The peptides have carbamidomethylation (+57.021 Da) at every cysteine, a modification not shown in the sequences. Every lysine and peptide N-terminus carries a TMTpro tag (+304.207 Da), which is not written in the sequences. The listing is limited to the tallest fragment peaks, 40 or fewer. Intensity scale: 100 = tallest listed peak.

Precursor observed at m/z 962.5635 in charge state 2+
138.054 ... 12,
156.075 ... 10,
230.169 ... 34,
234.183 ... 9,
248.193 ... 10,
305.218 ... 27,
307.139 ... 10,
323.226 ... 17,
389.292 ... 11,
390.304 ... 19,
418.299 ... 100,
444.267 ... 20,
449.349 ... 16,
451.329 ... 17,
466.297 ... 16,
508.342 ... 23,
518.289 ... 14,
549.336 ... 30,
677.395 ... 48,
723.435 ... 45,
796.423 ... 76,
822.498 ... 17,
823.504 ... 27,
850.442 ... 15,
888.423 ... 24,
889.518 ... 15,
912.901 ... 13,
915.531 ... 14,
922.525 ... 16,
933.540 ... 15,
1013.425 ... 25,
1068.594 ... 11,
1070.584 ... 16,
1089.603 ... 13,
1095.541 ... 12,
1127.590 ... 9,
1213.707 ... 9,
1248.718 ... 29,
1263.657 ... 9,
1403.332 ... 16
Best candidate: LMQPSLQVSQGK
Match probability: 99%
Mods: only the fixed ones
Chemical formula: C72[13C]14H148N18[15N]4O24S
Precursor mass error: +0.8 ppm
Bond coverage: 6 of 11
Protein: Glutathione S-transferase LANCL1 (LANCL1, O43813)
Protein positions: 228-239
Organism: Homo sapiens
Cleavage: one end was not made by the enzyme
Residues the ladder does not order: P4-Q7, S9-Q10, G11-K12
Assigned peaks: [(418.299, "b1"), (677.395, "b3"), (723.435, "y4"), (549.336, "b2"), (508.342, "y2"), (390.304, "a1"), (822.498, "y5"), (933.540, "y6-17")]

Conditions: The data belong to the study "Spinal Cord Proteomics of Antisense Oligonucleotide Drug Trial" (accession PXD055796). Sample source (organism): Homo sapiens. Experimental condition: run type: fraction series; material: spinal cord tissue; extract: high-pH reversed-phase peptide fraction; fraction: 24. Protease for the digest: trypsin. Instrument and fragmentation method: Orbitrap Astral, HCD.